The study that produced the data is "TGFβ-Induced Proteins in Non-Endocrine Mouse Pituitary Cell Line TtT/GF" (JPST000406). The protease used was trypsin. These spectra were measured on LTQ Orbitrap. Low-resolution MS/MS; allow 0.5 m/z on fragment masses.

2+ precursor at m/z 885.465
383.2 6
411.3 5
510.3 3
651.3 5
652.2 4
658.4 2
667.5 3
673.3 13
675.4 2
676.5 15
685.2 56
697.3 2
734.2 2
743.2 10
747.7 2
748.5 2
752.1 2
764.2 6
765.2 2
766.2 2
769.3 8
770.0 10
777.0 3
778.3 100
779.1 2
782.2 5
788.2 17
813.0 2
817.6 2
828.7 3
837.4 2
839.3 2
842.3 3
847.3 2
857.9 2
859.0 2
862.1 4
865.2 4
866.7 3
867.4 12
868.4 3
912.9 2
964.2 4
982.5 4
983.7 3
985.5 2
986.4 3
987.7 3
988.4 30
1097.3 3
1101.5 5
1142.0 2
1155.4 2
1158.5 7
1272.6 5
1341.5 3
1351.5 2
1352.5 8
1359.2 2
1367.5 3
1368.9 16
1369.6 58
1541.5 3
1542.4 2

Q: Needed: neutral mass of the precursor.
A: By the relation M = (m/z − 1.00728) × 2, M is 1768.915 Da.

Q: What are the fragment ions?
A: 383.2 = b3-H2O | 411.3 = y3 | 510.3 = y4 | 651.3 = b6-H2O | 673.3 = y5 | 676.5 = y12-H2O^2 | 685.2 = y12^2 | 764.2 = b7-H2O | 778.3 = y13^2 | 782.2 = b7 | 788.2 = y6 | 865.2 = b8-H2O | 982.5 = b9 | 988.4 = y8 | 1101.5 = y9 | 1158.5 = y10 | 1272.6 = y11 | 1341.5 = b12-H2O | 1351.5 = y12-H2O | 1352.5 = y12-NH3 | 1369.6 = y12

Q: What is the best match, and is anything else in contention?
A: ITWPNGLTVDYVTER[+6.0201]
ID confidence: secure